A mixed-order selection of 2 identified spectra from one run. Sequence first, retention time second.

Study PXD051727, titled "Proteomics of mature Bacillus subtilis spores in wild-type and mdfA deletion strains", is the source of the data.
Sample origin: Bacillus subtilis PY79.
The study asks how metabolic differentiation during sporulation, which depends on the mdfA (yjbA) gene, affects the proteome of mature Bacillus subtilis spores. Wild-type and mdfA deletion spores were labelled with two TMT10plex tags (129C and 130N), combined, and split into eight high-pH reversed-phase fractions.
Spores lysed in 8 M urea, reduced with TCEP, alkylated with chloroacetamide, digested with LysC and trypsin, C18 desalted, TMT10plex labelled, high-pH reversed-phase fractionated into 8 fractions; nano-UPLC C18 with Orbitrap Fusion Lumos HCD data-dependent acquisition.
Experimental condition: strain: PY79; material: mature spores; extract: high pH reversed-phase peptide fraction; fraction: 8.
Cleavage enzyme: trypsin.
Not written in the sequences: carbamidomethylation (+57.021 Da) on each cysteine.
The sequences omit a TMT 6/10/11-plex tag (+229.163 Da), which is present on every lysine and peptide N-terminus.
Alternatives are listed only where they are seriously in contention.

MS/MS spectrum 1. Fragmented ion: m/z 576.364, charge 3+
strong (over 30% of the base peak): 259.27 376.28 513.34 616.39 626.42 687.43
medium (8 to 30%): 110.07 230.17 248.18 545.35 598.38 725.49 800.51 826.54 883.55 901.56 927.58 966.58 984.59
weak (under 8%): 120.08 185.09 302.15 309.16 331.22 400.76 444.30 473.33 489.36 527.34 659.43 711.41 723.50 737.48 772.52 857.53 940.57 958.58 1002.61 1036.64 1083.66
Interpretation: TLTAAITTVLHK
ID confidence: 0.99
Close rivals: none close
Identified fragments: 110.07 [imm H]; 230.17 [cleaved tag]; 331.22 [b1]; 376.28 [y1]; 444.30 [b2]; 513.34 [y2]; 527.34 [b3-18]; 545.35 [b3]; 598.38 [b4-18]; 616.39 [b4]; 626.42 [y3]; 659.43 [a5]; 687.43 [b5]; 725.49 [y4]; 772.52 [a6]; 800.51 [b6]; 826.54 [y5]; 883.55 [b7-18]; 901.56 [b7]; 927.58 [y6]; 984.59 [b8-18]; 1002.61 [b8]; 1083.66 [b9-18]
tR = 80.3 min

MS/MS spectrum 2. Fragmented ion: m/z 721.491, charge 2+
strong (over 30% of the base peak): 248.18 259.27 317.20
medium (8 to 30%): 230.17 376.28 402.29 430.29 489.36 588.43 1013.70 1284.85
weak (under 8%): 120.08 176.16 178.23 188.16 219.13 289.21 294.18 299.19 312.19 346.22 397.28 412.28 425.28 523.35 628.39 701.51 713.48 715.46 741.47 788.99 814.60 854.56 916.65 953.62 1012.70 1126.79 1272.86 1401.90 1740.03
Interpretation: SIPTLLVLK
ID confidence: 0.99
Close rivals: none close
Identified fragments: 230.17 [cleaved tag]; 289.21 [a1]; 294.18 [internal IPT-18]; 312.19 [internal IPT]; 317.20 [b1]; 376.28 [y1]; 402.29 [a2]; 412.28 [b2-18]; 425.28 [internal IPTL]; 430.29 [b2]; 489.36 [y2]; 588.43 [y3]; 628.39 [b4]; 701.51 [y4]; 713.48 [a5]; 741.47 [b5]; 814.60 [y5]; 854.56 [b6]; 953.62 [b7]; 1012.70 [y7]
tR = 89.4 min